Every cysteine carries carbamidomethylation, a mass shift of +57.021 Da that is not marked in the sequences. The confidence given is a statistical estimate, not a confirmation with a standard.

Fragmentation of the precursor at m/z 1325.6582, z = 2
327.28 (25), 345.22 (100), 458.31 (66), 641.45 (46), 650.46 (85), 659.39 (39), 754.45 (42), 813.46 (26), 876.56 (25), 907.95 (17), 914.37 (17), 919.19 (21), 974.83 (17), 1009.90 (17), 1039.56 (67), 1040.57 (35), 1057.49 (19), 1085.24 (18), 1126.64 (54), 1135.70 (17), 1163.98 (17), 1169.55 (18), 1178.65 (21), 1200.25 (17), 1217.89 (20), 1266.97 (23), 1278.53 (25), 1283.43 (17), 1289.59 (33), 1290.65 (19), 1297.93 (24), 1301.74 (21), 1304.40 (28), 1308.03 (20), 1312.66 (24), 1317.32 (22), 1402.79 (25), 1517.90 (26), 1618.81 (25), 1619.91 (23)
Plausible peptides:
#1 (+43.01)-STLINSLFLTDLYSPEYPGPSHR	probable
Mods: carbamylation on the N-terminus | Molecular formula: C120H180N30O38 | Error: -2.1 ppm | Bonds covered: 11 of 22 | Organism: Mus musculus | Measured neutral mass: 2649.302 Da
Interpreted peaks:
* 650.46 = y6
* 813.46 = y7
* 1039.56 = y9
* 1126.64 = y10
* 1289.59 = y11
* 1402.79 = y12
* 1517.90 = y13
* 1618.81 = y14
* 345.22 = b3
* 458.31 = b4
* 659.39 = b6
* 327.28 = b3-H2O
* 641.45 = b6-H2O
* 754.45 = b7-H2O
* 1040.57 = y9 13C
* 1290.65 = y11 13C
* 1619.91 = y14 13C

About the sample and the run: The biological source of the sample is Mus musculus. Proteins were cut into peptides with trypsin. The peptide ions were fragmented by HCD; the mass spectrometer was Orbitrap Fusion ETD. The fragment scans are low resolution (about ±0.5 m/z).